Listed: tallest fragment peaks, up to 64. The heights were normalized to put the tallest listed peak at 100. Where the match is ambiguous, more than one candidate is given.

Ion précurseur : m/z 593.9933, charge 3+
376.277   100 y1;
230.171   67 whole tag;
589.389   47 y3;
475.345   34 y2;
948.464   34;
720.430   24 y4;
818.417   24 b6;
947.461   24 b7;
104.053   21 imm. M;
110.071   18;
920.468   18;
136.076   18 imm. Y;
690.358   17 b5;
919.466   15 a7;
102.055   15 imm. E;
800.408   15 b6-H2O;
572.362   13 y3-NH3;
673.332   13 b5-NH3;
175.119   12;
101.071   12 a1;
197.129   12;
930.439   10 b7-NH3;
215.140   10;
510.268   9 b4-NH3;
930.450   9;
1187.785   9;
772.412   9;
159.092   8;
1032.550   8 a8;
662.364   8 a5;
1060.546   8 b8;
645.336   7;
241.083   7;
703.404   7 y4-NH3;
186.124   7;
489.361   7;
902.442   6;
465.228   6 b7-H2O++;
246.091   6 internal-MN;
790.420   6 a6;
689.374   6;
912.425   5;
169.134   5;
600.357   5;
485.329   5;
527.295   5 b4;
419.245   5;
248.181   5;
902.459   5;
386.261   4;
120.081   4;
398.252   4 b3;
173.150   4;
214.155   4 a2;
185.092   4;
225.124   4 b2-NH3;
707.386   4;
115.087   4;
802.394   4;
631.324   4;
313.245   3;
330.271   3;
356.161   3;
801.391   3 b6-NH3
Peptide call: QLREYQELMNVK[+229.1629] [firm]
Molecular formula: C75[13C]4H131N20[15N]O23S | Mass error: +1.6 ppm | Share of listed intensity explained: 68% | Cleavages seen: 9 of 11 | Measured neutral mass: 1778.958 Da | Residues whose order the peaks leave open: Q1-R3

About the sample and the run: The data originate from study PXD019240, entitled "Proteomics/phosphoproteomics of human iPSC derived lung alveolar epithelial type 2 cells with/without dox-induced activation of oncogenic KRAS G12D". The sample is from Homo sapiens. Experimental condition: strain: iPSC line with NKX2-1 GFP and SFTPC tdTomato reporters; material: iPSC-derived alveolar epithelial type 2 cells; genotype: doxycycline-inducible KRAS G12D in AAVS1; extract: whole proteome; tmt mix: doxycycline vs vehicle. Protease for the digest: trypsin. The mass spectrometer used for acquisition was Q Exactive HF-X. Processing: isotope clusters collapsed and converted to charge 1; other peaks left as measured.